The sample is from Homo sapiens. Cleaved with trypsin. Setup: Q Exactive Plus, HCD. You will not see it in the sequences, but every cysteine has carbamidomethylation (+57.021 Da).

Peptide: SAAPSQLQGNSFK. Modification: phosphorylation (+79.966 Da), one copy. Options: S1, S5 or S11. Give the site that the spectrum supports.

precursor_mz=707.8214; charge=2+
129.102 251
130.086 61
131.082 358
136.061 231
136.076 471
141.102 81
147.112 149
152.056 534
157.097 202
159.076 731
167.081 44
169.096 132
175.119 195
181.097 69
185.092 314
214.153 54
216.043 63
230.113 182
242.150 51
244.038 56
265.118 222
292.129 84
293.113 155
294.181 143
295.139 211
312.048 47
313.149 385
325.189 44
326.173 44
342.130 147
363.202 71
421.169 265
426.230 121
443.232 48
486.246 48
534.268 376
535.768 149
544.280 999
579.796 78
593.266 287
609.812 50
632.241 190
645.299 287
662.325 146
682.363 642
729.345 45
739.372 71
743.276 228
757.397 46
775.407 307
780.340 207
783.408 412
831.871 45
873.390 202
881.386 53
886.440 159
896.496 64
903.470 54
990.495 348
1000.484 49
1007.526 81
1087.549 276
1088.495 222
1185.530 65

On the basis of y5 at 632.241, b8 at 783.408 and y7 at 873.390, the site that fits is S11, not S5. The fragment evidence, b2 at 159.076, y10(2+) at 593.266 and b8 at 783.408, agrees with S11 but not with S1. The modified site is S11, giving SAAPSQLQGNS[Phospho]FK.

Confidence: 99%
Fragment matches:
129.102 → y1-18
130.086 → y1-17
131.082 → a2
141.102 → AP-28 internal
147.112 → y1
157.097 → PS-28 internal
159.076 → b2
167.081 → PS-18 internal
169.096 → AP internal
185.092 → PS internal
214.153 → QL-28 internal
230.113 → b3
242.150 → QL internal
294.181 → y2
295.139 → PSQ-18 internal
313.149 → PSQ internal
363.202 → y3-98
534.268 → y5-98
544.280 → y10-98(2+)
579.796 → y11-98(2+)
593.266 → y10(2+)
632.241 → y5
662.325 → y6-98
743.276 → y6-17
775.407 → y7-98
783.408 → b8
873.390 → y7
903.470 → y8-98
990.495 → y9-98
1087.549 → y10-98
1185.530 → y10